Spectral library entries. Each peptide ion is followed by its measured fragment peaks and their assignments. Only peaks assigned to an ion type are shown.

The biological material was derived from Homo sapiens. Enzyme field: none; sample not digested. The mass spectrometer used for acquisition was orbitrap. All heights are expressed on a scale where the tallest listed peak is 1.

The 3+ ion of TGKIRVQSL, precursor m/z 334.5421
86.097 [1.00] immonium L/I
72.082 [0.34] immonium V
132.102 [0.20] y1
74.061 [0.19] a1
84.045 [0.12] immonium Q-NH3
84.082 [0.10] immonium K-NH3
159.077 [0.07] b2
186.124 [0.05] internal GK
783.483 [0.04] b7
131.082 [0.04] a2
101.071 [0.04] immonium Q
219.133 [0.04] y2
556.362 [0.03] b5
201.124 [0.03] y2-H2O
766.458 [0.02] b7-NH3
655.425 [0.01] b6
471.267 [0.01] internal RVQS
Confidence: confident, 99%

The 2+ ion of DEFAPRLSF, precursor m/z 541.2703
619.357 [1.00] y5
837.465 [0.69] y7
245.077 [0.67] b2
690.395 [0.58] y6
217.082 [0.57] a2
120.081 [0.54] immonium F
86.097 [0.29] immonium L/I
392.146 [0.13] b3
191.118 [0.09] internal FA-CO
166.087 [0.08] y1
102.055 [0.07] immonium E
88.040 [0.06] a1
219.114 [0.05] internal FA
254.162 [0.04] internal PR
672.388 [0.04] y6-H2O
173.129 [0.04] internal LS-CO
602.336 [0.03] y5-NH3
201.123 [0.03] internal LS
522.304 [0.03] y4
899.429 [0.02] b8-NH3
454.278 [0.02] internal PRLS
374.135 [0.02] b3-H2O
253.119 [0.02] y2
716.334 [0.01] b6
916.458 [0.01] b8
364.153 [0.01] a3
Confidence: confident, 99%

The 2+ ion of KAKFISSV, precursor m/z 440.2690
86.097 [1.00] immonium L/I
84.081 [0.95] immonium K-NH3
72.081 [0.58] immonium V
205.118 [0.35] y2
118.086 [0.33] y1
120.081 [0.19] immonium F
457.285 [0.15] b4-H2O
762.442 [0.10] b7
187.108 [0.09] y2-H2O
751.425 [0.08] y7
675.410 [0.07] b6
680.393 [0.07] y6
183.112 [0.07] b2-NH3
200.139 [0.06] b2
Confidence: fairly confident, 95%

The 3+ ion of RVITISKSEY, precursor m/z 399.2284
86.097 [1.00] immonium L/I
470.309 [0.47] b4
369.261 [0.34] b3
613.284 [0.33] y5
452.298 [0.32] b4-H2O
136.076 [0.29] immonium Y
216.135 [0.21] internal SK
256.177 [0.20] b2
84.082 [0.17] immonium K-NH3
182.082 [0.14] y1
341.267 [0.13] a3
217.082 [0.11] internal SE
442.313 [0.09] a4
432.211 [0.07] internal SKSE
526.250 [0.06] y4
120.081 [0.06] b2-NH3^2
228.182 [0.06] a2
189.087 [0.05] internal SE-CO
303.167 [0.05] internal SKS
583.389 [0.04] b5
726.364 [0.04] y6
555.397 [0.03] a5
293.113 [0.02] y2-H2O
84.044 [0.02] immonium E-H2O
595.273 [0.02] y5-H2O
112.087 [0.02] immonium R-NH3
380.145 [0.02] y3-H2O
670.419 [0.02] b6
285.159 [0.02] internal SKS-H2O
Confidence: confident, 99%